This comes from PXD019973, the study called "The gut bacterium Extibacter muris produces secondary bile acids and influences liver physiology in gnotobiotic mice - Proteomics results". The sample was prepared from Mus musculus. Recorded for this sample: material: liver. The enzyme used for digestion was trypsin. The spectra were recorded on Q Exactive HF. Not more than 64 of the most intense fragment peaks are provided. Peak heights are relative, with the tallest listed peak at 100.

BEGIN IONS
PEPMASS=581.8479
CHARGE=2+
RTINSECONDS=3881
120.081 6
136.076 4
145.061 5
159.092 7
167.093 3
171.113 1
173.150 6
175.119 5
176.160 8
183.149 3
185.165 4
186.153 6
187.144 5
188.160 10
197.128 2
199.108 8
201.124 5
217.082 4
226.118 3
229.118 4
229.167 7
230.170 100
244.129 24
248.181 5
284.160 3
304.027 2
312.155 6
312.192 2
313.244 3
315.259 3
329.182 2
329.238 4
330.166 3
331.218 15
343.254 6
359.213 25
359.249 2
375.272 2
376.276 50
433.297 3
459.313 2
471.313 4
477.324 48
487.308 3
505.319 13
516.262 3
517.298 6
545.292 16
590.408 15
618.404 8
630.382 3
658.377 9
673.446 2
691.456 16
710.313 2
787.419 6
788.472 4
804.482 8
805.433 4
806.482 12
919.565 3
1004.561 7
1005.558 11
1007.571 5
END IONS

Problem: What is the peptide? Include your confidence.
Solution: SGVLDTLTK[TMT6plex]
Estimated probability: 0.99

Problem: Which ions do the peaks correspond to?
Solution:
  145.06 b2
  226.12 b3-H2O
  230.17 whole tag
  244.13 b3
  312.16 int LDT-H2O
  330.17 int LDT
  359.25 y1-NH3
  376.28 y1
  459.31 y2-H2O
  477.32 y2
  590.41 y3
  673.45 y4-H2O
  691.46 y4
  787.42 b8
  788.47 y5-H2O
  806.48 y5
  919.57 y6

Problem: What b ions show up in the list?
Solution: b2, b3 and b8.

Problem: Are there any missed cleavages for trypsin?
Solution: It has none.

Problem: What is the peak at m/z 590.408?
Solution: Assignment for m/z 590.408: y3, i.e. the last 3 residues (LTK), charge 1+.

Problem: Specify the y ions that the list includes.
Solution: y1, y2, y3, y4, y5 and y6.